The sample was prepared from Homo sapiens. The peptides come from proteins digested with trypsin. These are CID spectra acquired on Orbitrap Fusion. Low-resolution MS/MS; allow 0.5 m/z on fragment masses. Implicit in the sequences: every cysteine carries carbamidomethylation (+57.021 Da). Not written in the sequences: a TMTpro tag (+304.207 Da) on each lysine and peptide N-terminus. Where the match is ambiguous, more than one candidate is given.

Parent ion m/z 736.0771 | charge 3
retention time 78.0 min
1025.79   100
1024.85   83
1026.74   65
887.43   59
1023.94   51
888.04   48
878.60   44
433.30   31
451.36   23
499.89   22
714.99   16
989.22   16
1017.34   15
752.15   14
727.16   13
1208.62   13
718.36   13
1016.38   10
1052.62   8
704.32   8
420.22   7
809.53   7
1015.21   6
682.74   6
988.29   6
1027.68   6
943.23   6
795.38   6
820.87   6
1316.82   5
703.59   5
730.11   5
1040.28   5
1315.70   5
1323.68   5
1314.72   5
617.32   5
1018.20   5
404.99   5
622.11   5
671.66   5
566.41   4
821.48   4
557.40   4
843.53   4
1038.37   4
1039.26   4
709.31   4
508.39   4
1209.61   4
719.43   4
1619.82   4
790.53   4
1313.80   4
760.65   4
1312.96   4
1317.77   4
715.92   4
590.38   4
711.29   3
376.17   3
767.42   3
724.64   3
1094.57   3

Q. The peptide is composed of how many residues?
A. Its length is 11 residues.

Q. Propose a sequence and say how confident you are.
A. QPSSPYEDKDK, 99%

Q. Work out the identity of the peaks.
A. [(887.43, "y10^2"), (878.60, "b10^2"), (433.30, "b1"), (451.36, "y1"), (499.89, "y3^2"), (752.15, "y7^2"), (1208.62, "b8"), (704.32, "b4"), (795.38, "y8^2"), (820.87, "b9^2"), (703.59, "y6^2"), (617.32, "b3"), (622.11, "y5^2"), (566.41, "y2"), (557.40, "y4^2"), (1209.61, "b8 iso1")]

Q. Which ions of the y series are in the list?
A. y1, y2, y3, y4, y5, y6, y7, y8 and y10.

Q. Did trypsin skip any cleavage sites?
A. Uncut after K9; total 1.

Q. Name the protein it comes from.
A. Serine/arginine repetitive matrix protein 2 (SRRM2, Q9UQ35), residues 330 to 340.

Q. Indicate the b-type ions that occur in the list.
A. b1, b3, b4, b8, b9 and b10.